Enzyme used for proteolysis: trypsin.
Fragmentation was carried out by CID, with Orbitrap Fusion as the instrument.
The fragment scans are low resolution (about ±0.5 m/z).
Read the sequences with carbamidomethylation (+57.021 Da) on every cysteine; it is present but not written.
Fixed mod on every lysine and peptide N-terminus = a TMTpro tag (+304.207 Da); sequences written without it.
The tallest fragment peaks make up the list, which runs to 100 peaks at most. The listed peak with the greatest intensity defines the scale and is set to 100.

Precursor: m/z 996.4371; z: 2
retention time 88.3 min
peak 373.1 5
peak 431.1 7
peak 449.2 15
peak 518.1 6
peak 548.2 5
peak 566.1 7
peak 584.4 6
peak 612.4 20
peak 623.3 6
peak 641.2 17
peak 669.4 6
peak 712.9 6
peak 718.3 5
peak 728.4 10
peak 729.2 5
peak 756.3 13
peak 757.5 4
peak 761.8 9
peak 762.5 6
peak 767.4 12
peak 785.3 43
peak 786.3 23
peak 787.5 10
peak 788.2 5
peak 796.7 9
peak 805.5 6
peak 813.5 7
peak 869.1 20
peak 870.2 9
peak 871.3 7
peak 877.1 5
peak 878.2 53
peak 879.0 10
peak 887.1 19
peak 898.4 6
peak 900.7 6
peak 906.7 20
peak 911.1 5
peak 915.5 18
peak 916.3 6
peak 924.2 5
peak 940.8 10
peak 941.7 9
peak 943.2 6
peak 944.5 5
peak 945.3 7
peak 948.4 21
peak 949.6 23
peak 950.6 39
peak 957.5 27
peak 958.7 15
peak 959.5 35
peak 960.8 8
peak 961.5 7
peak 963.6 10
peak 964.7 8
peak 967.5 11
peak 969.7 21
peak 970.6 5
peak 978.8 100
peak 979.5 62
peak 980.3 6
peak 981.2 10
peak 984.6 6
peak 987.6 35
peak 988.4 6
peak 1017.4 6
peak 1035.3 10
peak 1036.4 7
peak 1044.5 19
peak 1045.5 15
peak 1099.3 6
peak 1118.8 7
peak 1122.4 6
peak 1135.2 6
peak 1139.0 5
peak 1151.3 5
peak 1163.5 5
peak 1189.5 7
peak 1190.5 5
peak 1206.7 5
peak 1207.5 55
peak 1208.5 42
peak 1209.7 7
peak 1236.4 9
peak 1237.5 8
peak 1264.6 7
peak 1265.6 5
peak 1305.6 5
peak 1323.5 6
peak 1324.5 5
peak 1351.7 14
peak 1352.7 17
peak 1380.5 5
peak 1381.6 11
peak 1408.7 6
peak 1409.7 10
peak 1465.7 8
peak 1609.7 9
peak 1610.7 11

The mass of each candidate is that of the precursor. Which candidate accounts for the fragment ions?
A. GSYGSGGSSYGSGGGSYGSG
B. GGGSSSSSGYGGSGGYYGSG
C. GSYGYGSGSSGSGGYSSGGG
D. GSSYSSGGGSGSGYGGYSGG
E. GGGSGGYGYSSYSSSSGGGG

Answer: A
Compare the matched b and y ions: 24 for A, 2 for B, 15 for C, 7 for D and 0 for E.

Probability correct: 0.99
Fragment matches: {"641.2": "y8", "785.3": "y10", "948.4": "y11", "1035.3": "y12", "1122.4": "y13", "1236.4": "y15", "1323.5": "y16", "1380.5": "y17", "449.2": "b2", "612.4": "b3", "669.4": "b4", "756.3": "b5", "813.5": "b6", "957.5": "b8", "1044.5": "b9", "1207.5": "b10", "1264.6": "b11", "1351.7": "b12", "1408.7": "b13", "1465.7": "b14", "1609.7": "b16", "623.3": "y8-H2O", "767.4": "y10-H2O", "1017.4": "y12-H2O", "431.1": "b2-H2O", "1189.5": "b10-H2O", "728.4": "a5 or y9", "987.6": "prec-H2O 2+", "757.5": "b5 isotope", "786.3": "y10 isotope", "958.7": "b8 isotope", "1036.4": "y12 isotope", "1045.5": "b9 isotope", "1190.5": "b10-H2O isotope", "1208.5": "b10 isotope", "1237.5": "y15 isotope", "1265.6": "b11 isotope", "1324.5": "y16 isotope", "1610.7": "b16 isotope"}